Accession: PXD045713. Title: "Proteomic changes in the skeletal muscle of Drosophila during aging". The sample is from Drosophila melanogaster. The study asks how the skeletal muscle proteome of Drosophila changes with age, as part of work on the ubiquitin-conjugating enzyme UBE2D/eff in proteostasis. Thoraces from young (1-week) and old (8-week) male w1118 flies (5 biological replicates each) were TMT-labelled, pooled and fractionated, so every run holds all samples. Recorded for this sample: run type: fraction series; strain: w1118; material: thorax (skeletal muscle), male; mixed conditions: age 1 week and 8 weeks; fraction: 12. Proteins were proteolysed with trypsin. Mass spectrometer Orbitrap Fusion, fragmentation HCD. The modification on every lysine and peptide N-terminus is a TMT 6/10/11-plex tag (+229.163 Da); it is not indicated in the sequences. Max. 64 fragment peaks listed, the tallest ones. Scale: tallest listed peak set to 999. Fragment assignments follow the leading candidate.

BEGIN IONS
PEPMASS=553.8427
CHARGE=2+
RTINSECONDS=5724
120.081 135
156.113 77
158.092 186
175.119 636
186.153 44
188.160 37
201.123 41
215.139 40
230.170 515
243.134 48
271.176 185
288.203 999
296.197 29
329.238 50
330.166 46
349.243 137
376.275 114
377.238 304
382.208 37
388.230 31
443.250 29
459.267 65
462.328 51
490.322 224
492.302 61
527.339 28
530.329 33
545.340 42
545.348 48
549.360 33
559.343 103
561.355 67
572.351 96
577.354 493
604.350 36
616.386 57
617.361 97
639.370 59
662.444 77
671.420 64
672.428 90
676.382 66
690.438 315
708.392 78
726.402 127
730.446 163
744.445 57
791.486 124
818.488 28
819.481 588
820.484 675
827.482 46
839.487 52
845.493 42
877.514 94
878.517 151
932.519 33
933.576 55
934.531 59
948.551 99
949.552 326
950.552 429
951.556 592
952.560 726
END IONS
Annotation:
* 175.119 = y1+
* 288.203 = y2+
* 530.329 = y4+
* 617.361 = y5+
* 730.446 = y6+
* 377.238 = b1+
* 490.322 = b2+
* 577.354 = b3+
* 690.438 = b4+
* 819.481 = b5+
* 158.092 = y1-NH3+
* 271.176 = y2-NH3+
* 559.343 = b3-H2O+
* 672.428 = b4-H2O+
* 349.243 = a1+
* 462.328 = a2+
* 549.360 = a3+
* 662.444 = a4+
* 791.486 = a5+
* 201.123 = internal IS
* 215.139 = internal LE-CO
* 243.134 = internal LE
* 330.166 = internal SLE
* 443.250 = internal ISLE
* 120.081 = immonium F
* 230.170 = whole tag
Assignment: FISLELR
Assignment confidence: low, 40%
Not ruled out: IFSLELR, very low, 20%; IFSIELR, very low, 20%
Precursor neutral mass: 1105.671 Da